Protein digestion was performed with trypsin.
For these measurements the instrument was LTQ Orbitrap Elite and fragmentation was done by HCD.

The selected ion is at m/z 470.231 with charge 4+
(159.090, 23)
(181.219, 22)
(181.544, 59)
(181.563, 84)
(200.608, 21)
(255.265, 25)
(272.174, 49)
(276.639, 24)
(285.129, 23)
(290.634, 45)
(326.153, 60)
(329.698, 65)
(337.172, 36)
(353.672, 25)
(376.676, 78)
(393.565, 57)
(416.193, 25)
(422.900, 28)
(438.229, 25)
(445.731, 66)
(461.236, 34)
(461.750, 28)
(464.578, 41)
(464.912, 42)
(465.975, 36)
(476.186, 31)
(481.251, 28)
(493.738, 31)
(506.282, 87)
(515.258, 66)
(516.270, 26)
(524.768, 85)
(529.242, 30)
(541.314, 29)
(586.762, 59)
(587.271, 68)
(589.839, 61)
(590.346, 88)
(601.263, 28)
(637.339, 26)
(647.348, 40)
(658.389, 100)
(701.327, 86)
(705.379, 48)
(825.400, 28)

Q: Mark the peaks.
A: y2 at 272.174; y4 at 506.282; y6 at 705.379; y8^2+ at 445.731; y9^2+ at 481.251; y10^2+ at 524.768; b4 at 515.258; b5 at 701.327; b10^2+ at 587.271; precursor-NH3^4+ at 465.975; imm(W) at 159.090

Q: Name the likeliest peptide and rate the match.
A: TRQEWESAGQQAPHPR - near certain, 99%